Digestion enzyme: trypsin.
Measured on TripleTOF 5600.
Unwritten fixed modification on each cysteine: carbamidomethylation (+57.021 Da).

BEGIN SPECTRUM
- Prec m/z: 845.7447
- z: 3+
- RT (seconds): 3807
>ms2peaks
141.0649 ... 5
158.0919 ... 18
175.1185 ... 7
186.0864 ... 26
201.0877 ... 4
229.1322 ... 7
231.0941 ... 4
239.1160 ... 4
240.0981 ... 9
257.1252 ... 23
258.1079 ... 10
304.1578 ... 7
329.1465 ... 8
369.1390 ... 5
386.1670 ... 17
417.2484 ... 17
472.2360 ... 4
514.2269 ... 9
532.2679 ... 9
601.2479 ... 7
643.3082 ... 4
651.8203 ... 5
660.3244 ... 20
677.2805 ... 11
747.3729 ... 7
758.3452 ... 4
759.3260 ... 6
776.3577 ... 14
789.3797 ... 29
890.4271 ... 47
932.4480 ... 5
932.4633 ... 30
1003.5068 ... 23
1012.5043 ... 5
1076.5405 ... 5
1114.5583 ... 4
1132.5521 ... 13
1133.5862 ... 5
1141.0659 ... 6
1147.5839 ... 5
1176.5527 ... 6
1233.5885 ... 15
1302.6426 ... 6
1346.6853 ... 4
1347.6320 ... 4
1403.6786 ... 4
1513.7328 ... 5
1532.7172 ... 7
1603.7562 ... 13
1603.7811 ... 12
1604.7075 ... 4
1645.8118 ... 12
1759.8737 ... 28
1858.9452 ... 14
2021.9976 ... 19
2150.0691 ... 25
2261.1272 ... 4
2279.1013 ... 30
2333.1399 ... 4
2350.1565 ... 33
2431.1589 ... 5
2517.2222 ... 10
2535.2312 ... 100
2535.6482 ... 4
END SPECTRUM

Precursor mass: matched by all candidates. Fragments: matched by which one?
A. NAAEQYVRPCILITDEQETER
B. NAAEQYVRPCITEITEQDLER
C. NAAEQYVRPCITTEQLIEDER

B fits best.

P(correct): 99%
Interpreted peaks: {"158.0919": "a2", "175.1185": "y1", "186.0864": "b2", "201.0877": "internal AE", "229.1322": "a3", "239.1160": "b3-H2O", "240.0981": "b3-NH3", "257.1252": "b3", "258.1079": "internal EQ", "304.1578": "y2", "329.1465": "internal AEQ", "369.1390": "b4-NH3", "386.1670": "b4", "417.2484": "y3", "514.2269": "b5", "532.2679": "y4", "643.3082": "y5-NH3", "651.8203": "b11^2+", "660.3244": "y5", "677.2805": "b6", "758.3452": "b7-H2O", "759.3260": "b7-NH3", "776.3577": "b7", "789.3797": "y6", "890.4271": "y7", "932.4633": "b8", "1003.5068": "y8", "1012.5043": "b9-NH3", "1114.5583": "y9-H2O", "1132.5521": "y9", "1233.5885": "y10", "1302.6426": "b11", "1346.6853": "y11", "1403.6786": "b12", "1532.7172": "b13", "1603.7562": "y13", "1645.8118": "b14", "1759.8737": "y14", "1858.9452": "y15", "2021.9976": "y16", "2150.0691": "y17", "2261.1272": "y18-H2O", "2279.1013": "y18", "2333.1399": "y19-NH3", "2350.1565": "y19", "2535.2312": "precursor"}